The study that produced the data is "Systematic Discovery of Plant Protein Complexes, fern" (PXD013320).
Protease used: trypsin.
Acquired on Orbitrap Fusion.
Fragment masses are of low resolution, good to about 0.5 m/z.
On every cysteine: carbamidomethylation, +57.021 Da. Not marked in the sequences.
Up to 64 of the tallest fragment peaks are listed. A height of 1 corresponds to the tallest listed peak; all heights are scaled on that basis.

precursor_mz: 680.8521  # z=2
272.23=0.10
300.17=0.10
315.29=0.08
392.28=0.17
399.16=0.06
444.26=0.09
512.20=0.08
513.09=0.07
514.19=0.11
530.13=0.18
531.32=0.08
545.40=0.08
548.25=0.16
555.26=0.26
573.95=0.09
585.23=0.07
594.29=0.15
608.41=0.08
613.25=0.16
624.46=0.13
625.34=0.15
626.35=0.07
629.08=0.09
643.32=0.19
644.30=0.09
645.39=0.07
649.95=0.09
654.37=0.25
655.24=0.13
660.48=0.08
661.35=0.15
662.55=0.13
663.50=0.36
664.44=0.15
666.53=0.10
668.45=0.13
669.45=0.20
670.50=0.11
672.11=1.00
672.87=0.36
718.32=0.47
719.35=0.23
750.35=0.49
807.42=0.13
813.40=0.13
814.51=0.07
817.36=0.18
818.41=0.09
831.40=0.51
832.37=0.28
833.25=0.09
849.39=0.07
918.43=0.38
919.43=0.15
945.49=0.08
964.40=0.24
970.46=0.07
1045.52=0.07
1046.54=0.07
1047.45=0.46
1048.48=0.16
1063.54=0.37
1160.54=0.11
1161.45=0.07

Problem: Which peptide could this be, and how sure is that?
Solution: VDTTILGLDEER
Confidence: high

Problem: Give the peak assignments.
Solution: y4 (548.25), y5 (661.35), y6 (718.32), y7 (831.40), y9 (1045.52), y10++ (573.95), b6 (643.32), b4-H2O (399.16), b5-H2O (512.20), b6-H2O (625.34), b5 or y4-H2O (530.13), b8 or y7-H2O (813.40), parent-H2O++ (672.11), y6 iso1 (719.35), y7 iso1 (832.37)

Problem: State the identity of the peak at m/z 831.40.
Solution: m/z 831.40 is identified as y7, representing the last 7 residues (LGLDEER), charge 1+.

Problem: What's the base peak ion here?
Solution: The ion observed at m/z 672.11 is parent-H2O++. It represents the whole peptide after loss of water.

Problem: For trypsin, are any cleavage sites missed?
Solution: None.

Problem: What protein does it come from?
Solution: Glucose-1-phosphate adenylyltransferase (KP509_01G003600, A0A8T2VH02), residues 291 to 302 (shared; other genes: 1).